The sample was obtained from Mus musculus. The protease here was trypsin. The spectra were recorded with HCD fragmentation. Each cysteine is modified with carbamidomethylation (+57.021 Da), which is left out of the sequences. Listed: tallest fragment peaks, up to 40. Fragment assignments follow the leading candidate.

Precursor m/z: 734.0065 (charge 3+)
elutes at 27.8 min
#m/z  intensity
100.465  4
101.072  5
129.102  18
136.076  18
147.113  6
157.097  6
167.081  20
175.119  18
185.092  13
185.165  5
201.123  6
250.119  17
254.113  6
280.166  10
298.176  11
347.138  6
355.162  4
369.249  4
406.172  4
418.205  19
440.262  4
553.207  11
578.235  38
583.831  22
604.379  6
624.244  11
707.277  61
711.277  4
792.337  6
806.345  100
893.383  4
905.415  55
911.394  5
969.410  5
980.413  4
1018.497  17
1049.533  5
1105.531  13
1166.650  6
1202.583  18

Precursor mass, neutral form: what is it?
2198.998 Da [(m/z − 1.00728) × 3].

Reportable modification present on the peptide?
Yes. To be listed: oxidation on M4.

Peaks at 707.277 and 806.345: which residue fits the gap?
The gap equals 99.068 and corresponds to valine (V), which has a residue mass of 99.068.

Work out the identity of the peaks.
  175.119 y1
  418.205 y4
  578.235 y5
  707.277 y6
  806.345 y7
  905.415 y8
  1018.497 y9
  1105.531 y10
  1202.583 y11
  406.172 b3
  553.207 b4
  624.244 b5
  711.277 b6
  911.394 b8
  792.337 b7-H2O
  893.383 b8-H2O
  980.413 b9-H2O
  250.119 a2
  157.097 internal-SP-CO
  167.081 internal-SP-H2O
  185.092 internal-SP
  201.123 internal-VT
  280.166 internal-PSL-H2O
  298.176 internal-PSL
  347.138 internal-QM[Oxidation]A
  101.072 immonium Q
  136.076 immonium Y

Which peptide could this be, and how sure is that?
{"NYQM[Oxidation]ASVTSPSLVVECGGER": 0.99}

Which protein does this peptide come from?
Myoferlin (Myof, Q69ZN7), residues 1305 to 1324.

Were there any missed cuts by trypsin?
None present.

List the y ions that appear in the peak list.
y1, y4, y5, y6, y7, y8, y9, y10 and y11.

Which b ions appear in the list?
b3, b4, b5, b6 and b8.